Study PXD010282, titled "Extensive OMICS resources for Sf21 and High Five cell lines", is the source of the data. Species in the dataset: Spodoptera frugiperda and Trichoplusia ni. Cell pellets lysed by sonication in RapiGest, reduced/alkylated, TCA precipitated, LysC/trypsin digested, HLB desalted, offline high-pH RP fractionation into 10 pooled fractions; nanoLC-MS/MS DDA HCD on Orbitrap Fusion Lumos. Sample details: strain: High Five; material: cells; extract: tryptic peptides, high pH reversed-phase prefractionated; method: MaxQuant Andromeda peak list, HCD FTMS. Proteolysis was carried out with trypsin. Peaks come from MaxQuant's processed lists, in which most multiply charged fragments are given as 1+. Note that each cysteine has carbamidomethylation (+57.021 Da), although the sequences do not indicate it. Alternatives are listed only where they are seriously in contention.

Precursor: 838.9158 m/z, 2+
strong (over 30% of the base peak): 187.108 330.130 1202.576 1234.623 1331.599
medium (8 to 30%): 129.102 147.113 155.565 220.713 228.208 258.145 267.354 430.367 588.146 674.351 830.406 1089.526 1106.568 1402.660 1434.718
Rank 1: DVDLQVNRFDEAQK
Confidence: high, 99%
PTMs: none | Formula: C71H113N21O26 | Precursor error: +0.3 ppm | Explained intensity: 82% | Bonds covered: 7 of 13 | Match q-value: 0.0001
Peak annotations: y1-H2O+ (129.102), y1+ (147.113), a2+ (187.108), y2-NH3+ (258.145), b3+ (330.130), y11++ (674.351), precursor-NH3++ (830.406), y9-NH3+ (1089.526), y9+ (1106.568), b10+ (1202.576), y10+ (1234.623), b11+ (1331.599), b12+ (1402.660)